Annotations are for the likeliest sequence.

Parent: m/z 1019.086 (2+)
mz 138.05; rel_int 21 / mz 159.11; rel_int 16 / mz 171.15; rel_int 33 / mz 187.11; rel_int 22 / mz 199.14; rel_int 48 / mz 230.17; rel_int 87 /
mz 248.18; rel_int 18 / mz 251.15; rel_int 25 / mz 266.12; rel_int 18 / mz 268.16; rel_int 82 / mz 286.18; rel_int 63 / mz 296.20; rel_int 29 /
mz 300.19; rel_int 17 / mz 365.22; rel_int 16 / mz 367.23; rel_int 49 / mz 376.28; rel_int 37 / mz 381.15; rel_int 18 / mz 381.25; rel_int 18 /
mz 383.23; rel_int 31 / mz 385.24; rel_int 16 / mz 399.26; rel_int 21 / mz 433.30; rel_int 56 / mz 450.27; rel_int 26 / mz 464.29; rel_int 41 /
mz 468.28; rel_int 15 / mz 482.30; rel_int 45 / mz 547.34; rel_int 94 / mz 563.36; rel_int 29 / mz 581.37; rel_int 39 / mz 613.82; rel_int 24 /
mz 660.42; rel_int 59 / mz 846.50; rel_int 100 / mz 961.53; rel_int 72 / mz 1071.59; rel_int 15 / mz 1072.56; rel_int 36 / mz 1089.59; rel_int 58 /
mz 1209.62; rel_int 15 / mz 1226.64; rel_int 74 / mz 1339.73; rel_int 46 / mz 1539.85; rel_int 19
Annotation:
- 159.11: int(VS-CO)
- 171.15: a2
- 187.11: int(VS)
- 199.14: b2
- 230.17: tag ion
- 251.15: int(LH)
- 266.12: int(HQ)
- 268.16: b3-H2O
- 286.18: b3
- 300.19: int(SVL)
- 367.23: b4-H2O
- 376.28: y1
- 381.15: int(HQD)
- 385.24: b4
- 399.26: int(VSVL)
- 433.30: y2
- 547.34: y3
- 581.37: b6-H2O
- 613.82: y8++
- 660.42: y4
- 846.50: y5
- 961.53: y6
- 1072.56: y7-NH3
- 1089.59: y7
- 1209.62: y8-NH3
- 1226.64: y8
- 1339.73: y9
- 1539.85: y11
Match: VVSVLTVLHQDWLNGK[+229.1629], 99%
Elemental formula: C91[13C]4H154N23[15N]O25; Bond coverage: 13 of 15; Observed mass: 2036.157 Da

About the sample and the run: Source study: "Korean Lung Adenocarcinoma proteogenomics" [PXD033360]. The sample was prepared from Homo sapiens. Experimental condition: material: lung tissue; clinical group: never-smoker lung adenocarcinoma without EGFR or ALK alteration; extract: tryptic peptides, high-pH reversed-phase fraction, global proteome; fraction: 21. The enzyme used for digestion was trypsin. Acquisition details: instrument Q Exactive, fragmentation HCD.